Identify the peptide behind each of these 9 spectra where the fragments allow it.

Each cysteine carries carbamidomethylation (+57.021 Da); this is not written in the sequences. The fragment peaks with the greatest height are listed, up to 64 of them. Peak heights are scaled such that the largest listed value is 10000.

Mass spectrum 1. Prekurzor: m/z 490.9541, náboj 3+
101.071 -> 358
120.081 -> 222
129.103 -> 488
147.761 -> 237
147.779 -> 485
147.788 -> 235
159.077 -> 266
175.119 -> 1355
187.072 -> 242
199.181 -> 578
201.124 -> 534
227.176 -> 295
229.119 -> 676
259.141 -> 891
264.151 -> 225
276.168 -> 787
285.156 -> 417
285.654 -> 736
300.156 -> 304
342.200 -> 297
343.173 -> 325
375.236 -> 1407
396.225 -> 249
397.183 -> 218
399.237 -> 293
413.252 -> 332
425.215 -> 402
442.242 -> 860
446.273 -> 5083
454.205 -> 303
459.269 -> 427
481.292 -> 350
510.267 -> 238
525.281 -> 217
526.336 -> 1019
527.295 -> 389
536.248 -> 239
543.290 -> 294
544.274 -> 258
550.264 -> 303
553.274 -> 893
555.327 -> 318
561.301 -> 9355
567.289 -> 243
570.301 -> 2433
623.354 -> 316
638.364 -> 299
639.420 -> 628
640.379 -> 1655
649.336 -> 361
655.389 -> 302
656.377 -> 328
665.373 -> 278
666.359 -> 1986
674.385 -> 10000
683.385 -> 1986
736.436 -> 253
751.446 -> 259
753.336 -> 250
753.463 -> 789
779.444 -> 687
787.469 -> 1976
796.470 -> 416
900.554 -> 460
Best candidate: unassigned

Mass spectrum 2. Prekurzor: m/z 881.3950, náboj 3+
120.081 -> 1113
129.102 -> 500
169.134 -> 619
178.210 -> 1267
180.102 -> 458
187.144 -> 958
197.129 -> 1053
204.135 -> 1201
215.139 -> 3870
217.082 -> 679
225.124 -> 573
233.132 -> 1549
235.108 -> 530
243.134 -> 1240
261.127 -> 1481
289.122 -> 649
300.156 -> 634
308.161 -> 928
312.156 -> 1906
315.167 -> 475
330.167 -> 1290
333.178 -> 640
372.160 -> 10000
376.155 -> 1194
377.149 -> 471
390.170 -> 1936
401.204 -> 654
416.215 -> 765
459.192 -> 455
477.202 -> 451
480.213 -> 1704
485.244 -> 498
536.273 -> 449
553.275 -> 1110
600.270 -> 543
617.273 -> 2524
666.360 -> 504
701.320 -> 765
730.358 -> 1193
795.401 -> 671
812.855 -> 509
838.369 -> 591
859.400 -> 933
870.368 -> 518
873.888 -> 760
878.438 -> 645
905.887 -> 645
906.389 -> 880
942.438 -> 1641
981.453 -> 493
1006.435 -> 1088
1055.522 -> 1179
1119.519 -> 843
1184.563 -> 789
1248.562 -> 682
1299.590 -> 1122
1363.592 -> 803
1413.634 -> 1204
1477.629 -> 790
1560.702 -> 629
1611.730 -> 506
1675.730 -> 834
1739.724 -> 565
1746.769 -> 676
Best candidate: EIM[Oxidation]LDTLADFNDELM[Oxidation]ELHM[Oxidation]EGK, 0.99
Molecular formula: C111H176N26O42S3
Mass error: +1.3 ppm
Explained peaks: b3-H2O+ 372.16, a2+ 215.14, y5+ 617.27, b3+ 390.17, internal LDT-H2O 312.16, y4+ 480.21, y8-CH4SO+ 942.44, internal IM[Oxidation]-CO 233.13, internal IM[Oxidation] 261.13, internal LDT 330.17, b2+ 243.13, y12-CH4SO+ 1413.63, y2+ 204.14, internal M[Oxidation]LD 376.16, y6+ 730.36, y9-CH4SO+ 1055.52, y11-CH4SO+ 1299.59, F immonium 120.08, y5-CH4SO+ 553.28, y8+ 1006.44, y7+ 859.40, y15++ iso1 906.39, y9+ 1119.52, y14-CH4SO+ 1675.73, y11+ 1363.59, y12+ 1477.63, y10-CH4SO+ 1184.56, y4-CH4SO+ 416.22, b6-H2O+ 701.32, y15-CH4SO++ 873.89, y10+ 1248.56, internal DT 217.08, y15-CH4SO+ 1746.77, y7-CH4SO+ 795.40, internal DTLA 401.20, y15++ 905.89, y3+ 333.18, internal LAD 300.16, y13-CH4SO+ 1560.70, y14-CH4SO++ 838.37, b2-H2O+ 225.12, y14+ 1739.72, b5-H2O+ 600.27, y14++ 870.37, y13++ 812.86, y6-CH4SO+ 666.36, y1-H2O+ 129.10, b4-H2O+ 485.24, y3-H2O+ 315.17, internal DFN 377.15, internal M[Oxidation]LDT 477.20

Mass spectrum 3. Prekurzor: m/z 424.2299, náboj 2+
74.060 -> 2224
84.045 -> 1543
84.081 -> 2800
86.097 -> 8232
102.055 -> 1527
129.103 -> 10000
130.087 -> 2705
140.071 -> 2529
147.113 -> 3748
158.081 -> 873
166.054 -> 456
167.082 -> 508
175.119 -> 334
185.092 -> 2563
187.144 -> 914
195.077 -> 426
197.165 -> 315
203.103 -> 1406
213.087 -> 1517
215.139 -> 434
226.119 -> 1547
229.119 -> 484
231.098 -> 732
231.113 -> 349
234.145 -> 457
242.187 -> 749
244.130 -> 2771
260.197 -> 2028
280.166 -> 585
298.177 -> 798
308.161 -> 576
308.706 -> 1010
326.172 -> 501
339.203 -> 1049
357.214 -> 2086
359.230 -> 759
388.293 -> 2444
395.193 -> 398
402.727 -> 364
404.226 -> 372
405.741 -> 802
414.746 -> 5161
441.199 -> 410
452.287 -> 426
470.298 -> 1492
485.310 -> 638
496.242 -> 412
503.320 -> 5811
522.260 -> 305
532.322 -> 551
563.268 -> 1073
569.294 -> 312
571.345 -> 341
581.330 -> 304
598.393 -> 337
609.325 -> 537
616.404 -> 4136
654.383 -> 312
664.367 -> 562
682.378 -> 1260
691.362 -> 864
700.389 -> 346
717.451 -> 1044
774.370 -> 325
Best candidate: KN[Deamidated]IDDIK isolated at M+1, 0.90
Molecular formula: C36H63N9O14
Explained peaks: y1-H2O+ 129.10, L/I immonium 86.10, y1+ 147.11, K-NH3 immonium 84.08, b2+ 244.13, y1-NH3+ 130.09, b3+ 357.21, y2+ 260.20, b2-H2O+ 226.12, b3-H2O+ 339.20, y2-H2O+ 242.19

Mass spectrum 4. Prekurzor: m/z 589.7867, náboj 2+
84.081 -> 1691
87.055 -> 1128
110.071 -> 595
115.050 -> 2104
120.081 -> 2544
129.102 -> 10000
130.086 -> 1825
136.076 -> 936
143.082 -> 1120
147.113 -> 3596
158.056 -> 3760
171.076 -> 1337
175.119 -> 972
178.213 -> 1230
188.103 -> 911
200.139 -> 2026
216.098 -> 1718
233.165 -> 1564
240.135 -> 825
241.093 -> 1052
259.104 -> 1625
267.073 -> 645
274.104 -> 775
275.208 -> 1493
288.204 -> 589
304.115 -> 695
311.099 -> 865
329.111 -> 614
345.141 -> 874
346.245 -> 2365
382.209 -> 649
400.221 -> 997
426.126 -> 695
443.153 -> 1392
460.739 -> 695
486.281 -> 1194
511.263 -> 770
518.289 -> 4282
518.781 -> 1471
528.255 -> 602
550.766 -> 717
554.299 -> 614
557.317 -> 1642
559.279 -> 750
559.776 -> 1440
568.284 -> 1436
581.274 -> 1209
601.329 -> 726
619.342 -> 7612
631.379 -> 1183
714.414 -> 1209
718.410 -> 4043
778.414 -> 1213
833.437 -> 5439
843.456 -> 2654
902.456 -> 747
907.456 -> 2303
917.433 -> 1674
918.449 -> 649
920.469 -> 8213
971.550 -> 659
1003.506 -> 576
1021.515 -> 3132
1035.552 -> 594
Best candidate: [Acetyl]-NTSDVTGDAKK isolated at M+1, 0.85; [Acetyl]-N[Deamidated]TSDVTGDAKK, 0.05
The 1 Da shift has two readings: isotope or deamidation.
Molecular formula: C47H80N14O21
Explained peaks (best match): y1-H2O+ 129.10, y9+ 920.47, y6+ 619.34, y8+ 833.44, y5+ 518.29, y7+ 718.41, y1+ 147.11, y10+ 1021.52, y3+ 346.25, internal AK 200.14, y1-NH3+ 130.09, K-NH3 immonium 84.08, y2+ 275.21, N immonium 87.06, b3+ 345.14, internal TGD 274.10, y10++ 511.26, y9-H2O+ 902.46, y6-H2O+ 601.33, internal TSD 304.12, y9++ 460.74, y10-H2O+ 1003.51

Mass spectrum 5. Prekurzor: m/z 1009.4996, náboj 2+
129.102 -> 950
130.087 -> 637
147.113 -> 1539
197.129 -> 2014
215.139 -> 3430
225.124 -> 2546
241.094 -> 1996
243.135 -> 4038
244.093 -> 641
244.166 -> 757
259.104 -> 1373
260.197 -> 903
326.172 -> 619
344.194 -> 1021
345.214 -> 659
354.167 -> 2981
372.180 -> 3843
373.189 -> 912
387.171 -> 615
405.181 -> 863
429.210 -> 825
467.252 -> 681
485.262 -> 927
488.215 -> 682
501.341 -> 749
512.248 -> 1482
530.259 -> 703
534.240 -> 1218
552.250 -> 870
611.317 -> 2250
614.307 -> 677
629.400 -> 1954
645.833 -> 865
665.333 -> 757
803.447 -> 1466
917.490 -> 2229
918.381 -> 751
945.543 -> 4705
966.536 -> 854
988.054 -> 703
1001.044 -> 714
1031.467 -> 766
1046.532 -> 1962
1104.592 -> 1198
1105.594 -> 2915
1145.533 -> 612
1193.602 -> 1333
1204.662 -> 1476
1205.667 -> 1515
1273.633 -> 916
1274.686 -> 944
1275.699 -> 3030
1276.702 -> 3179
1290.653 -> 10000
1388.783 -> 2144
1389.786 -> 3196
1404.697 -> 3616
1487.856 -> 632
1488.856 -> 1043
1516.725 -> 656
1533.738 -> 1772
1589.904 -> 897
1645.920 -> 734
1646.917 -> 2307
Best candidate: none found

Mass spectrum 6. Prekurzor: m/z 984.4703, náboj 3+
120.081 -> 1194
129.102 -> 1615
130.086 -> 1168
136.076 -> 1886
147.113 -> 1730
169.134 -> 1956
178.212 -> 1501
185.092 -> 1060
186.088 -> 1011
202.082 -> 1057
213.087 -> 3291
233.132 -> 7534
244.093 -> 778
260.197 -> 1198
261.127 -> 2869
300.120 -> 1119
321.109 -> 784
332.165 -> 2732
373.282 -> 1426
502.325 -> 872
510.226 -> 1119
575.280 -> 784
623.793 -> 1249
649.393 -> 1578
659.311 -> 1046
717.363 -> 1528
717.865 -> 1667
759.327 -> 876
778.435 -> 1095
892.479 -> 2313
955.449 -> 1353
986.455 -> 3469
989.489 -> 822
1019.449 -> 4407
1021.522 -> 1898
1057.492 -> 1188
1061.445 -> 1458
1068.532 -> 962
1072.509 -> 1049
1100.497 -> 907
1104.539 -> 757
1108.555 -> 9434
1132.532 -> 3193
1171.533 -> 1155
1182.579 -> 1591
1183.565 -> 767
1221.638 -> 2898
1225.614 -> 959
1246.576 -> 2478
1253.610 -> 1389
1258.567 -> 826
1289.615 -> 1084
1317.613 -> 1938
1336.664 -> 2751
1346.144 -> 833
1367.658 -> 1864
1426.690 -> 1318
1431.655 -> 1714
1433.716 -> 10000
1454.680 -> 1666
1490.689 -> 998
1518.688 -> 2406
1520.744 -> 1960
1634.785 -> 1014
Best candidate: M[Oxidation]IAN[Deamidated]GRETEINANSPDISENEFELLK, 0.99
Molecular formula: C124H199N33O48S
Mass error: +0.8 ppm
Explained peaks: y12+ 1433.72, y9+ 1108.56, a2+ 233.13, b9+ 1019.45, internal PD 213.09, b10+ 1132.53, y10+ 1221.64, b2+ 261.13, y11+ 1336.66, b3+ 332.17, b11+ 1246.58, b14+ 1518.69, y7+ 892.48, y13+ 1520.74, b12+ 1317.61, y8+ 1021.52, b13-CH4SO+ 1367.66, y1+ 147.11, b13+ 1431.66, y12++ iso1 717.87, b14-CH4SO+ 1454.68, y1-H2O+ 129.10, b11-CH4SO+ 1182.58, y5+ 649.39, y12++ 717.36, y3+ 373.28, b12-CH4SO+ 1253.61, b9-CH4SO+ 955.45, b11++ 623.79, y2+ 260.20, F immonium 120.08, y1-NH3+ 130.09, b9++ 510.23, internal SPD 300.12, y6+ 778.44, a12+ 1289.62, internal SP 185.09, internal NS 202.08, b12++ 659.31, y14+ 1634.79, internal NA 186.09, a14+ 1490.69, b10-CH4SO+ 1068.53, y4+ 502.33, y24++ 1346.14, internal EN 244.09, b11-CH4SO+ iso1 1183.57, a10+ 1104.54

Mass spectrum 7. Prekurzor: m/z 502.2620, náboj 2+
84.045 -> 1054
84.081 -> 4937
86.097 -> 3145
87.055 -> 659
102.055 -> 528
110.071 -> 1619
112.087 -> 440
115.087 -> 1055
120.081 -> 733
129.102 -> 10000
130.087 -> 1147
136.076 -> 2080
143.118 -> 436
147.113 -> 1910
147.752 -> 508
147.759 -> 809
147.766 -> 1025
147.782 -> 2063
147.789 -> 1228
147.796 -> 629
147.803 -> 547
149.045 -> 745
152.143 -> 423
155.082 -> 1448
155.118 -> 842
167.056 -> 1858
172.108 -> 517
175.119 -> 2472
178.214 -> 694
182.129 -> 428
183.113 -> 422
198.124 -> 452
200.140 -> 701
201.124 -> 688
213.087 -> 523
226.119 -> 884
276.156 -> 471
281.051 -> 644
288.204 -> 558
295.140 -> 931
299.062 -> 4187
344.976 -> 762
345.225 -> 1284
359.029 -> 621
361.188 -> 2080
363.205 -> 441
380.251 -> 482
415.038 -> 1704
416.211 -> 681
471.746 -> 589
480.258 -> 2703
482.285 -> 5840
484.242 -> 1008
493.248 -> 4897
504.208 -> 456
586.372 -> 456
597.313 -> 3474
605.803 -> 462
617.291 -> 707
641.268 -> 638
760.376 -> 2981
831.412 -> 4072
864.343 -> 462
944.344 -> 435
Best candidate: no peptide assigned

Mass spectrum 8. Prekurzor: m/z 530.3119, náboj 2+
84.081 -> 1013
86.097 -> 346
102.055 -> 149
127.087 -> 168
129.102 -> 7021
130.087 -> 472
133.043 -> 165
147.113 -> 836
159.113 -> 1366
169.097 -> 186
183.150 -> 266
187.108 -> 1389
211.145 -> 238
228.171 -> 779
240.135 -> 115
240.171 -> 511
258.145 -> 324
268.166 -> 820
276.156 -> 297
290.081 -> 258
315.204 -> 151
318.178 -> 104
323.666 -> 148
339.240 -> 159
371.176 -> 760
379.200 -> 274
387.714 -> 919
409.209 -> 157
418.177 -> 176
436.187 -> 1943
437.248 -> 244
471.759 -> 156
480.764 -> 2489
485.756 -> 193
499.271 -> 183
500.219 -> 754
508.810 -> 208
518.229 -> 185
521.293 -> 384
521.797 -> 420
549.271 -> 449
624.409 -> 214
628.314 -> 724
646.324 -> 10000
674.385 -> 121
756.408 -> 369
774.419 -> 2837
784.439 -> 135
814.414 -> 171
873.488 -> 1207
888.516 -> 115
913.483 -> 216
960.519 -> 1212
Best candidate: unknown

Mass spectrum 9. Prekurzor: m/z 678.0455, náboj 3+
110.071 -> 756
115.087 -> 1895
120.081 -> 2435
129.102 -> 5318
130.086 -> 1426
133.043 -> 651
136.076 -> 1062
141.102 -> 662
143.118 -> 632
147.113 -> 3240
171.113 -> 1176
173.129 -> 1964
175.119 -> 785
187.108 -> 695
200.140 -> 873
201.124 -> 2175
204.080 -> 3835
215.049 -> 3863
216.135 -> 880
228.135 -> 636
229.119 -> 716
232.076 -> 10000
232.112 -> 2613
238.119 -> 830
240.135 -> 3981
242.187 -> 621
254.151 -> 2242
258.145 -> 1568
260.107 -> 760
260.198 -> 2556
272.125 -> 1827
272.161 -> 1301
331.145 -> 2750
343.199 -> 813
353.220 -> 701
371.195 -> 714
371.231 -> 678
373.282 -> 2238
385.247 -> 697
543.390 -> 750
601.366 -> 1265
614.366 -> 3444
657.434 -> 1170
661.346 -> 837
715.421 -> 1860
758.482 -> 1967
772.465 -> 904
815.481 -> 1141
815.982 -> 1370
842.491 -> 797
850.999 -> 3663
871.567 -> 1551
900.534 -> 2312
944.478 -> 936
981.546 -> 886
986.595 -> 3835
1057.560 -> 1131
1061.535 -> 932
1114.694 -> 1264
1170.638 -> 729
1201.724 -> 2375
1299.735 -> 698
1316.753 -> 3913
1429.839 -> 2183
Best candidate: ACVASILDSKDLTNGILLK isolated at M+1, 0.99
Molecular formula: C88H155N23O29S
Explained peaks: b2+ 232.08, y1-H2O+ 129.10, internal VAS-H2O 240.14, y12+ 1316.75, a2+ 204.08, y9+ 986.60, y16++ 851.00, y1+ 147.11, b3+ 331.15, internal CV-CO 232.11, y2+ 260.20, y11+ 1201.72, y17++ 900.53, internal ASI-H2O 254.15, y3+ 373.28, y13+ 1429.84, internal SI 201.12, y7+ 758.48, internal SI-CO 173.13, y13++ 715.42, internal VAS 258.15, y8+ 871.57, y1-NH3+ 130.09, y15++ iso1 815.98, internal ASI 272.16, y11++ 601.37, y10+ 1114.69, internal VA 171.11, y6+ 657.43, y15++ 815.48, internal SK 216.14, y16-NH3++ 842.49, internal CV 260.11, y5+ 543.39, internal LD 229.12, y12-NH3+ 1299.74, internal ASIL 385.25, y7-NH3++ 371.23, C(cam) immonium 133.04, internal VA-CO 143.12, y2-H2O+ 242.19

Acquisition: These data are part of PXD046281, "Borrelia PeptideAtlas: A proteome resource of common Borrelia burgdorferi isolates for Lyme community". Sample organism: Borreliella burgdorferi.